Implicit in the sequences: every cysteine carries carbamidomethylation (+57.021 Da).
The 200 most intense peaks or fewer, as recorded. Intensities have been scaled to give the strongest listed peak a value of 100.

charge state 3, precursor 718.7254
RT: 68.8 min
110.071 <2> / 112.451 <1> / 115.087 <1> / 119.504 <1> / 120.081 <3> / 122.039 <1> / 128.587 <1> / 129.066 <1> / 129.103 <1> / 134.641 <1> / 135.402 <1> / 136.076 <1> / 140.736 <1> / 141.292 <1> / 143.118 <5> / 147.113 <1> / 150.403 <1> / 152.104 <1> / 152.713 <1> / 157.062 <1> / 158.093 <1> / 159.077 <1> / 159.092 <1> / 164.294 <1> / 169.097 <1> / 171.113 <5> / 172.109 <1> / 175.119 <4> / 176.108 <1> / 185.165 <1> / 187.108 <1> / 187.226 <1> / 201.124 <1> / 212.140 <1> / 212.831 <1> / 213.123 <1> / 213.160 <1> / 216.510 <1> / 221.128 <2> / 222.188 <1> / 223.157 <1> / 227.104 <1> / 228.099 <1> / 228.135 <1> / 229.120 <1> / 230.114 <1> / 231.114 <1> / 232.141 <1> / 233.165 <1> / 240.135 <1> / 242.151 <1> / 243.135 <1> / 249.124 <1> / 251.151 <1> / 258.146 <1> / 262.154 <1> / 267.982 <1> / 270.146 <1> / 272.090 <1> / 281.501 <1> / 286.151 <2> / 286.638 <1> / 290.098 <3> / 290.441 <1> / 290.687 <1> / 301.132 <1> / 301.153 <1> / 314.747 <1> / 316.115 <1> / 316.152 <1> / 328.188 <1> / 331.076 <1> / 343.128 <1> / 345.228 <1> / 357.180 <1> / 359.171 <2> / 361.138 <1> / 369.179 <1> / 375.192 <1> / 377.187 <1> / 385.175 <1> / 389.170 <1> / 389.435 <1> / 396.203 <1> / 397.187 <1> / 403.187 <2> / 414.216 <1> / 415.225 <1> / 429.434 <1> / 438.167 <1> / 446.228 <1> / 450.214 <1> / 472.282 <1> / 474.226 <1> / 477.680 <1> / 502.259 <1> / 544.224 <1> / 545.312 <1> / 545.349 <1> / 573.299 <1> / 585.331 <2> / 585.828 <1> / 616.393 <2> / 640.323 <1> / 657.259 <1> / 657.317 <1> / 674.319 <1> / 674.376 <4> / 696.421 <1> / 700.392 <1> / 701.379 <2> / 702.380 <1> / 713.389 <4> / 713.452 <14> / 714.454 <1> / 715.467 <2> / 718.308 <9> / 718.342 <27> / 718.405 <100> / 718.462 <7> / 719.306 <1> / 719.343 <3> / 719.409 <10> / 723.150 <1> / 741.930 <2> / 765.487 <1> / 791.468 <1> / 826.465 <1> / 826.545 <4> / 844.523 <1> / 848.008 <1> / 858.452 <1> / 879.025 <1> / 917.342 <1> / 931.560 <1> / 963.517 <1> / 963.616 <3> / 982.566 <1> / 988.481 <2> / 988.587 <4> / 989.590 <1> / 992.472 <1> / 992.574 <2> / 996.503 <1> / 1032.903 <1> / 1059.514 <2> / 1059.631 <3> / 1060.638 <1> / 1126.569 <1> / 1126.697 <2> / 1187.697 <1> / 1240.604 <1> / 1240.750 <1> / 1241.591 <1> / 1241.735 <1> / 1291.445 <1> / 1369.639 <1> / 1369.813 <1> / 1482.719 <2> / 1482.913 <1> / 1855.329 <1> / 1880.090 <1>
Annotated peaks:
110.071,H immonium
136.076,Y immonium
143.118,a2
158.093,y1-NH3
171.113,b2
175.119,y1
240.135,b3-H2O
258.146,b3
545.349,y5
573.299,b6
616.393,y6
696.421,y7-NH3
Best candidate: VASSDLVLQN[Deamidated]YHIPAGTLVR, probability 60%; or VASSDLVLQ[Deamidated]NYHIPAGTLVR, probability 30%
These differ only in where the modification sits.

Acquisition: The sample was prepared from Homo sapiens. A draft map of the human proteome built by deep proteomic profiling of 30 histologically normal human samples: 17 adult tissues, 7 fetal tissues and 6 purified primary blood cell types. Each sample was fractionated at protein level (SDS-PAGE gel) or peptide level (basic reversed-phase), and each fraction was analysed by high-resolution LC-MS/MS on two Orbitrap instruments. Proteolytic enzyme: trypsin. For these spectra the fragmentation method was HCD.